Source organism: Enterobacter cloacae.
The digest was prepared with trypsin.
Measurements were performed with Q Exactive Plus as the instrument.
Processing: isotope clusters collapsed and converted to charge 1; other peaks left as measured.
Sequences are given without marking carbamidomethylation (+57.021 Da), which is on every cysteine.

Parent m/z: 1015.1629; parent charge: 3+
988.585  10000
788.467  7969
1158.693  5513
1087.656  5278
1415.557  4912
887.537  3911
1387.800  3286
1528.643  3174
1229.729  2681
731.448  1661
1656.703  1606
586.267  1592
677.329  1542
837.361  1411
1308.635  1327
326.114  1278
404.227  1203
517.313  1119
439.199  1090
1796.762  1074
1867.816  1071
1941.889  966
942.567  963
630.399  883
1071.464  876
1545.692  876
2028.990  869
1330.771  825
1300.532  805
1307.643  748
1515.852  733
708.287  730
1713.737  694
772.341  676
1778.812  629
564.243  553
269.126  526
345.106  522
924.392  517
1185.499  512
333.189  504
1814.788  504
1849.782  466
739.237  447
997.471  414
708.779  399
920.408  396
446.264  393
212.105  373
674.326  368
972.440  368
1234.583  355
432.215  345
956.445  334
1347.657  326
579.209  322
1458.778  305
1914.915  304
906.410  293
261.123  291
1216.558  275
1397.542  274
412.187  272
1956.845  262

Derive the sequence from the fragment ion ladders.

Precursor neutral mass is 3042.467 Da (m/z 1015.1629, charge state 3+).

Starting from water plus a proton (19.018), the y series reads from the C-terminus:
y ion 333.189: +314.171 = a gap that may be K + W (this step gives no order)
y ion 404.227: +71.038 = A
y ion 517.313: +113.086 = L/I
y ion 630.399: +113.086 = L/I
y ion 731.448: +101.049 = T
y ion 788.467: +57.019 = G
y ion 887.537: +99.070 = V
y ion 988.585: +101.048 = T
y ion 1087.656: +99.071 = V
y ion 1158.693: +71.037 = A
y ion 1229.729: +71.036 = A
y ion 1330.771: +101.042 = T
y ion 1387.800: +57.029 = G
y ion 1515.852: +128.052 = Q
Going from the last y ion to the whole peptide (MH+): 1527.62 = a stretch of undetermined residues

Take a proton (1.007) as the start and read the b series from the N-terminus:
b ion 564.243: +563.236 = a stretch of undetermined residues
b ion 677.329: +113.086 = L/I
b ion 837.361: +160.032 = C(+57.02)
b ion 924.392: +87.031 = S
b ion 1071.464: +147.072 = F
b ion 1185.499: +114.035 = N
b ion 1300.532: +115.033 = D
b ion 1415.557: +115.025 = D
b ion 1528.643: +113.086 = L/I
b ion 1656.703: +128.060 = Q
b ion 1713.737: +57.034 = G
b ion 1814.788: +101.051 = T
b ion 1956.845: +142.057 = a mass that would fit A + A

Reading, N- to C-terminus: {563.236}LCSFNDDLQGTAAVTVGTLLA{314.171} (unresolved stretches are given as masses). Any L could be I.

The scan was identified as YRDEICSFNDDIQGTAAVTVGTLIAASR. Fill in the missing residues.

YRDE weighs 563.234, for the gap of 563.236.
ASR weighs 314.170, for the gap of 314.171.
The peptide's calculated mass is 3042.472 Da.

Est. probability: 99%
Assigned peaks:
- 333.189: y3
- 345.106: internal NDD
- 404.227: y4
- 517.313: y5
- 564.243: b4
- 630.399: y6
- 677.329: b5
- 708.287: b11 2+
- 731.448: y7
- 788.467: y8
- 837.361: b6
- 887.537: y9
- 924.392: b7
- 988.585: y10
- 1071.464: b8
- 1087.656: y11
- 1158.693: y12
- 1185.499: b9
- 1229.729: y13
- 1300.532: b10
- 1330.771: y14
- 1347.657: b25-NH3 2+
- 1387.800: y15
- 1397.542: b11-H2O
- 1415.557: b11
- 1515.852: y16
- 1528.643: b12
- 1656.703: b13
- 1713.737: b14
- 1796.762: b15-H2O
- 1814.788: b15
- 1867.816: b16-H2O
- 1956.845: b17